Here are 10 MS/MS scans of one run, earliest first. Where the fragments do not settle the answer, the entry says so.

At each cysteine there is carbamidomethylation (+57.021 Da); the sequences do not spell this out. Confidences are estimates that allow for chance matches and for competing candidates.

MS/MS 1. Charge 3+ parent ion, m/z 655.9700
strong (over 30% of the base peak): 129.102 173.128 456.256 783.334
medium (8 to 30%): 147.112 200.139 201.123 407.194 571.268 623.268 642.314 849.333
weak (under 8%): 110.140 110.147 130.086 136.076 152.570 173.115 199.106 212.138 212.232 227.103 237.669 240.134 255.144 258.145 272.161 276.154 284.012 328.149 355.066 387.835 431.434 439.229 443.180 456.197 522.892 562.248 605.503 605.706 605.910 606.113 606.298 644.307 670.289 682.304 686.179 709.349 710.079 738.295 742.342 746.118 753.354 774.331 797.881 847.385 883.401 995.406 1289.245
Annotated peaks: {"y1": 147.112, "y2": 276.154, "y3": 407.194, "y5": 623.268, "y6": 738.295, "y8": 995.406, "y9++": 562.248, "y11++": 670.289, "y13++": 783.334, "y14++": 847.385, "b2": 201.123, "b3": 272.161, "y1-H2O": 129.102, "y1-NH3": 130.086, "y2-H2O": 258.145, "y7-NH3": 849.333, "y13-H2O++": 774.331, "a2": 173.128, "int. PET": 328.149, "int. PETDK": 571.268}
Candidates: {"SLAKPETDKEQDSEMEK with an M+1 precursor": "fairly confident, 90%"}
Monoisotopic mass: 1963.9045 Da
Share of listed intensity explained: 52%
Taxon: Homo sapiens
Precursor neutral mass: 1964.888 Da (M+1 peak)

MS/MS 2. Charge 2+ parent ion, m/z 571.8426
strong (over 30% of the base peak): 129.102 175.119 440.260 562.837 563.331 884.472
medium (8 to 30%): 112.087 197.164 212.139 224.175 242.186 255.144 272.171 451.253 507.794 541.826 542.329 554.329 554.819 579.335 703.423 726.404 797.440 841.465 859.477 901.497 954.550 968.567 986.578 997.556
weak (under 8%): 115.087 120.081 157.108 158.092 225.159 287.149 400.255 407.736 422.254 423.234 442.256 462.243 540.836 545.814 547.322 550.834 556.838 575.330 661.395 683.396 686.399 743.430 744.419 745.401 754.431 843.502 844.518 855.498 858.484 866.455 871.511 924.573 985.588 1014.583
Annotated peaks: {"y1": 175.119, "y2": 272.171, "y4": 440.260, "y6": 743.430, "y7++": 407.736, "y8": 901.497, "y8++": 451.253, "y9": 1014.583, "y9++": 507.794, "b2": 242.186, "b4": 400.255, "b5": 547.322, "b6": 703.423, "b8": 871.511, "b9": 968.567, "y1-H2O": 157.108, "y1-NH3": 158.092, "y2-NH3": 255.144, "y4-NH3": 423.234, "y5-NH3": 579.335, "y6-NH3": 726.404, "y7-NH3": 797.440, "y8-NH3": 884.472, "y9-NH3": 997.556, "b2-H2O": 224.175, "b2-NH3": 225.159, "b6-NH3": 686.399, "precursor-H2O++": 562.837, "precursor-NH3++": 563.331, "int. SAFR": 462.243, "Imm-R-NH3": 112.087, "Imm-F": 120.081}
Candidates: {"KLSAFRPAPR": "confident, 99%"}
Monoisotopic mass: 1141.6720 Da
Share of listed intensity explained: 64%
Taxon: Homo sapiens
Precursor neutral mass: 1141.671 Da

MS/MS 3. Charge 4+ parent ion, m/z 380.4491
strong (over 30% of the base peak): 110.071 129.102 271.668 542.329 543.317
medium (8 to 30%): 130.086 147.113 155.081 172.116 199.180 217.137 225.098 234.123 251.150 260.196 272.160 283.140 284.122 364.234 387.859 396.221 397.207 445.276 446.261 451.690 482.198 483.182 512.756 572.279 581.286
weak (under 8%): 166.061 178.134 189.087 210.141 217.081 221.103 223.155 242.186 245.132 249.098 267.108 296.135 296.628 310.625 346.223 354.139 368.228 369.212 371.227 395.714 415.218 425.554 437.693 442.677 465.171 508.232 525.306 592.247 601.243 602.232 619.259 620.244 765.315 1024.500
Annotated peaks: {"y1": 147.113, "y2": 260.196, "y4": 445.276, "y5": 542.329, "y5++": 271.668, "y9": 1024.500, "y9++": 512.756, "y10++": 581.286, "y10+++": 387.859, "y11+++": 425.554, "b2": 245.132, "y1-H2O": 129.102, "y1-NH3": 130.086, "y2-H2O": 242.186, "y3-NH3": 371.227, "y5-NH3": 525.306, "y10-H2O++": 572.279, "a2": 217.137, "int. PG": 155.081, "int. SE-CO": 189.087, "int. SE": 217.081, "int. LH-CO": 223.155, "int. HS": 225.098, "int. LH": 251.150, "int. Q[+0.9840]H": 267.108, "int. PGQ": 283.140, "int. HSE": 354.139, "int. LLH": 364.234, "int. PGQL": 396.221, "int. HSEQ[+0.9840]": 483.182, "Imm-H": 110.071}
Candidates: {"MLLHSEQ[+0.9840]HPGQLK": "leaning, 65%", "MLLHSEQHPGQ[+0.9840]LK": "doubtful, 35%"}
The peaks do not settle the modification site.
Taxon: Homo sapiens
Precursor neutral mass: 1517.767 Da

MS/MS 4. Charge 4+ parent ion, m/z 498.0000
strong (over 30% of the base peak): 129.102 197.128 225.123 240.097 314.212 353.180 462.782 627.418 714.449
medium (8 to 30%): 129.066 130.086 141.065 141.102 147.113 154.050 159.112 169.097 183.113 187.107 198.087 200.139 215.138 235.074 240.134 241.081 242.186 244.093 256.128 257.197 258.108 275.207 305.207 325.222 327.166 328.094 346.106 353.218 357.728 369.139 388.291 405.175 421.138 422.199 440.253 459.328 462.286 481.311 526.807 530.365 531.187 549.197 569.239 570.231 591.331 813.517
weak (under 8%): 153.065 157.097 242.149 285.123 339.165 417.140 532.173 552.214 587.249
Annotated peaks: {"y1": 147.113, "y2": 275.207, "y3": 388.291, "y4": 459.328, "y5": 530.365, "y6": 627.418, "y6++": 314.212, "y7": 714.449, "y7++": 357.728, "y8": 813.517, "y1-H2O": 129.102, "y1-NH3": 130.086, "y2-H2O": 257.197, "y9-H2O++": 462.286, "y9-NH3++": 462.782, "y10-H2O++": 526.807, "y11-NH3++": 591.331, "b2-H2O": 225.123, "b3-H2O": 353.180, "b5-H2O": 587.249, "a2": 215.138, "int. PA-CO": 141.102, "int. VS-CO": 159.112, "int. PA": 169.097, "int. VS": 187.107, "int. SM[+15.9949]": 235.074, "int. QE-H2O": 240.097, "int. PAA": 240.134, "int. LQ": 242.149, "int. IK": 242.186, "int. DQ": 244.093, "int. SPA": 256.128, "int. QE": 258.108, "int. SPAA": 327.166, "int. PAAI": 353.218, "int. SM[+15.9949]AD": 421.138, "int. PAAIK": 481.311}
Candidates: {"ELQSM[+15.9949]ADQEQVSPAAIKK": "fairly confident, 90%"}
Monoisotopic mass: 1987.9885 Da
Share of listed intensity explained: 69%
Taxon: Homo sapiens
Precursor neutral mass: 1987.971 Da

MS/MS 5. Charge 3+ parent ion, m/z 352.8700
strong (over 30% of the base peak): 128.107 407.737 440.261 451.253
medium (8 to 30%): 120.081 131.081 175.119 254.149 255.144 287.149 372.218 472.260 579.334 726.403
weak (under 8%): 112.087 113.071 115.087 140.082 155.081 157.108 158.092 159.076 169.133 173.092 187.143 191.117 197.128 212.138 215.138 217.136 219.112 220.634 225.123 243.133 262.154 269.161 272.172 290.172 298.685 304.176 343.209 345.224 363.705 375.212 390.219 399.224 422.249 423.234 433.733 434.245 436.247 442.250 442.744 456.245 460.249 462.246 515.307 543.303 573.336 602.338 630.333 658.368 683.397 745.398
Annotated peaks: {"y1": 175.119, "y2": 272.172, "y3": 343.209, "y4": 440.261, "y4++": 220.634, "y5++": 298.685, "y6++": 372.218, "y7++": 407.737, "y8++": 451.253, "b2": 243.133, "y1-H2O": 157.108, "y1-NH3": 158.092, "y2-NH3": 255.144, "y4-H2O": 422.249, "y4-NH3": 423.234, "y5-NH3": 579.334, "y5-NH3++": 290.172, "y6-NH3": 726.403, "y6-NH3++": 363.705, "y7-NH3++": 399.224, "y8-H2O++": 442.250, "y8-NH3++": 442.744, "b2-H2O": 225.123, "a1": 128.107, "a2": 215.138, "int. SA-CO": 131.081, "int. SA": 159.076, "int. AF-CO": 191.117, "int. AF": 219.112, "int. FR": 304.176, "int. AFR": 375.212, "int. SAFR": 462.246, "Imm-R-NH3": 112.087, "Imm-F": 120.081}
Candidates: {"[+42.0106]-LSAFRPAPR": "confident, 99%"}
Monoisotopic mass: 1055.5876 Da
Share of listed intensity explained: 79%
Taxon: Homo sapiens
Precursor neutral mass: 1055.588 Da

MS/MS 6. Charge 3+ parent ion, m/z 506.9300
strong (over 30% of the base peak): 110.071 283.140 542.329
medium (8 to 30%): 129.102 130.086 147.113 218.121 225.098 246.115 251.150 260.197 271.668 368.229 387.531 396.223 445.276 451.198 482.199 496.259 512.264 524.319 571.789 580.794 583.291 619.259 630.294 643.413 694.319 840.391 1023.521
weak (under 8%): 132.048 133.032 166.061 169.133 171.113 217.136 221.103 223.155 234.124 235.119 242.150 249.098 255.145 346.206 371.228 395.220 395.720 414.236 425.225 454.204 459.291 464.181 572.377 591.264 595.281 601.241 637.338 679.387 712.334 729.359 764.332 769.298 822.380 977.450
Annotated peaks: {"y1": 147.113, "y2": 260.197, "y4": 445.276, "y5": 542.329, "y5++": 271.668, "y6": 679.387, "y9": 1023.521, "y9++": 512.264, "y10++": 580.794, "y10+++": 387.531, "y11++": 637.338, "y11+++": 425.225, "y1-H2O": 129.102, "y1-NH3": 130.086, "y3-NH3": 371.228, "y10-H2O++": 571.789, "b7-NH3": 822.380, "a2": 217.136, "int. LH-CO": 223.155, "int. HS": 225.098, "int. HP": 235.119, "int. QL": 242.150, "int. LH": 251.150, "int. PGQ": 283.140, "int. PGQL": 396.223, "int. HSEQ": 482.199, "Imm-H": 110.071}
Candidates: {"MLLHSEQHPGQLK with an M+1 precursor": "fairly confident, 85%", "something unlisted": "doubtful, 15%"}
Monoisotopic mass: 1516.7820 Da
Share of listed intensity explained: 66%
Taxon: Homo sapiens
Precursor neutral mass: 1517.768 Da (M+1 peak)

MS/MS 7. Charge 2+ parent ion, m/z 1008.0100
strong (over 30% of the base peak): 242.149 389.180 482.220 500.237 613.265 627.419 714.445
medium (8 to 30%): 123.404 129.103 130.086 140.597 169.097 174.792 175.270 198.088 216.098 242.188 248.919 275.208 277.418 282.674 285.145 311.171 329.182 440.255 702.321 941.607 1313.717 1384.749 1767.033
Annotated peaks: {"y2": 275.208, "y6": 627.419, "y7": 714.445, "y12": 1313.717, "y13": 1384.749, "b2": 285.145, "b4": 500.237, "b6": 702.321, "y1-H2O": 129.103, "y1-NH3": 130.086, "b4-H2O": 482.220, "b5-H2O": 613.265, "int. PA": 169.097, "int. QS-H2O": 198.088, "int. QS": 216.098, "int. LQ": 242.149, "int. IK": 242.188, "int. LQS-H2O": 311.171, "int. LQS": 329.182}
Candidates: {"[+42.0106]-ELQSMADQEQVSPAAIKK": "fairly confident, 90%"}
Monoisotopic mass: 2014.0041 Da
Share of listed intensity explained: 75%
Taxon: Homo sapiens
Precursor neutral mass: 2014.005 Da

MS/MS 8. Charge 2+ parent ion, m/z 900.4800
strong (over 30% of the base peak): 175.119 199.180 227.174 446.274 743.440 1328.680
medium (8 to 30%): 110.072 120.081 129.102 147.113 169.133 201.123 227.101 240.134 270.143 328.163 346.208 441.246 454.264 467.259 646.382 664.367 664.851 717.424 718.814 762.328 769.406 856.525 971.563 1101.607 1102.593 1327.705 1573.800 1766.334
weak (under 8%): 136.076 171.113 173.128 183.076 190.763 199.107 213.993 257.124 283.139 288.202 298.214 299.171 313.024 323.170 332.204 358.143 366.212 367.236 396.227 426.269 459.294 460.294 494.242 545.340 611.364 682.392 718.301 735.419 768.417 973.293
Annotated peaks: {"y1": 175.119, "y2": 288.202, "y4": 446.274, "y5": 545.340, "y6": 646.382, "y7": 743.440, "y8": 856.525, "y9": 971.563, "y10": 1102.593, "y12": 1328.680, "y12++": 664.851, "y15": 1573.800, "b2": 227.174, "b3": 298.214, "b4-H2O": 367.236, "b5-H2O": 454.264, "a2": 199.180, "int. PT-CO": 171.113, "int. TV-CO": 173.128, "int. PT": 199.107, "int. TV": 201.123, "int. PE": 227.101, "int. PEM": 358.143}
Candidates: {"IIASSPEMN[+0.9840]LPTVSALR": "confident, 99%"}
Monoisotopic mass: 1798.9499 Da
Share of listed intensity explained: 57%
Taxon: Homo sapiens
Precursor neutral mass: 1798.945 Da

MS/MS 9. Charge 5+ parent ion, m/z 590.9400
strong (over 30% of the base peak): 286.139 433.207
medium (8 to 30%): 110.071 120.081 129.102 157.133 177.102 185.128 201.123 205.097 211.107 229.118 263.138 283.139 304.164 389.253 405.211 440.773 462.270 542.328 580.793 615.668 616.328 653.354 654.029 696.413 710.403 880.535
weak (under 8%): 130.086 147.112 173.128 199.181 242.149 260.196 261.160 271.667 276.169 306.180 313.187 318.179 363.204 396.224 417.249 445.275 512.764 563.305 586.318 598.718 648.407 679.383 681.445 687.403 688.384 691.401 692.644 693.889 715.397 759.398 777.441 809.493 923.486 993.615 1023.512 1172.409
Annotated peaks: {"y1": 147.112, "y2": 260.196, "y4": 445.275, "y5": 542.328, "y5++": 271.667, "y6": 679.383, "y9": 1023.512, "y10++": 580.793, "y12++": 693.889, "y13++": 759.398, "y17+++": 615.668, "y18+++": 653.354, "b2": 185.128, "b7": 681.445, "b8": 809.493, "b9": 880.535, "b9++": 440.773, "b10": 993.615, "y1-H2O": 129.102, "y1-NH3": 130.086, "a2": 157.133, "int. LGA": 242.149, "int. PGQ": 283.139, "int. QAL": 313.187, "int. PGQL": 396.224, "Imm-H": 110.071}
Candidates: {"LAVRLGAQALLGAAKMLLHSEQHPGQLK": "confident, 99%"}
Monoisotopic mass: 2949.6699 Da
Share of listed intensity explained: 35%
Taxon: Homo sapiens
Precursor neutral mass: 2949.664 Da

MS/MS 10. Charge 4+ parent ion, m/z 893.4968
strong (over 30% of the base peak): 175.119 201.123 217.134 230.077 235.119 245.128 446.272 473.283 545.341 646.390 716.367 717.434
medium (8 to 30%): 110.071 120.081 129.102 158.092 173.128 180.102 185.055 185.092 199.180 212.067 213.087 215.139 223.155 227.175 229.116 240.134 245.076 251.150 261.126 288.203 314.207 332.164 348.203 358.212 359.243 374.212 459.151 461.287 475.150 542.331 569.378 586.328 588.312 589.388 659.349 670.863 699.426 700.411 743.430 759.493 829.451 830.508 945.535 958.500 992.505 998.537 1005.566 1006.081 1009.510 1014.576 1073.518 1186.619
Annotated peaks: {"y1": 175.119, "y3": 374.212, "y4": 473.283, "y5": 588.312, "y6": 659.349, "y7": 716.367, "y8": 829.451, "y9": 958.500, "y10": 1073.518, "y11": 1186.619, "b12++": 670.863, "b18++": 1014.576, "y1-NH3": 158.092, "b2-H2O": 213.087, "b9-NH3": 992.505, "b18-H2O++": 1005.566, "b18-NH3++": 1006.081, "int. PHI": 348.203, "int. IPF": 358.212, "int. PHII": 461.287, "Imm-H": 110.071, "Imm-F": 120.081}
Candidates: {"ETVKHSDVLFLAVKPHIIPFILDEIGADVQAR": "fairly confident, 90%"}
Monoisotopic mass: 3569.9610 Da
Share of listed intensity explained: 34%
Taxon: Homo sapiens
Precursor neutral mass: 3569.958 Da

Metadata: Source organism: Homo sapiens. The sample was digested using trypsin. The spectra were recorded with HCD fragmentation.